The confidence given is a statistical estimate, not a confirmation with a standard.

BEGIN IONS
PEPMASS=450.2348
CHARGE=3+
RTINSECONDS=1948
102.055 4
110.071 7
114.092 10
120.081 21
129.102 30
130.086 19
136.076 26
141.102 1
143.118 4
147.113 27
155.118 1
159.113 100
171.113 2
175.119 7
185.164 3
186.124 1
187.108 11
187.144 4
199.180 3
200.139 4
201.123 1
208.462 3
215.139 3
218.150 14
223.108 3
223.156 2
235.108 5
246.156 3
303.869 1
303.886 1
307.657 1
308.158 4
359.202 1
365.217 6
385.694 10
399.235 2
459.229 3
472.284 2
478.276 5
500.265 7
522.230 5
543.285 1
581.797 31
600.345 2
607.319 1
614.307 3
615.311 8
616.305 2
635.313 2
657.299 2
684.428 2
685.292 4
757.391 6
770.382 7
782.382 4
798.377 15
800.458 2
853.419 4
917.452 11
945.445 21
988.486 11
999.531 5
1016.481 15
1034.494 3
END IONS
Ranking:
* SVYSDRYIFAK, confident, 99%
Mods: none | Share of listed intensity explained: 58% | Backbone bonds with an ion: 6 of 10 | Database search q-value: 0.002 | From protein: Deoxyguanosine kinase, mitochondrial (DGUOK, Q16854) | Taxon: Homo sapiens | Neutral mass: 1347.683 Da | Stretches of unproven order: S1-V2, S4-D5, R6-I8
Peak labels: 120.08 imm. F; 129.10 y1-H2O; 130.09 y1-NH3; 136.08 imm. Y; 147.11 y1; 159.11 a2; 187.11 b2; 200.14 y2-H2O; 201.12 y2-NH3; 218.15 y2; 365.22 y3; 399.24 y6 2+; 500.27 y8 2+; 522.23 internal YSDR; 581.80 y9 2+; 999.53 y8

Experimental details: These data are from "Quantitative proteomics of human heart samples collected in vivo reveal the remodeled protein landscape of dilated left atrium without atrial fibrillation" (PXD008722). The origin of the sample is Homo sapiens. Sample conditions: material: right atrium biopsy; clinical group: mitral valve regurgitation; fraction: 10. Peptides were produced with trypsin as the protease. Fragmentation was carried out by HCD, with Q Exactive as the instrument.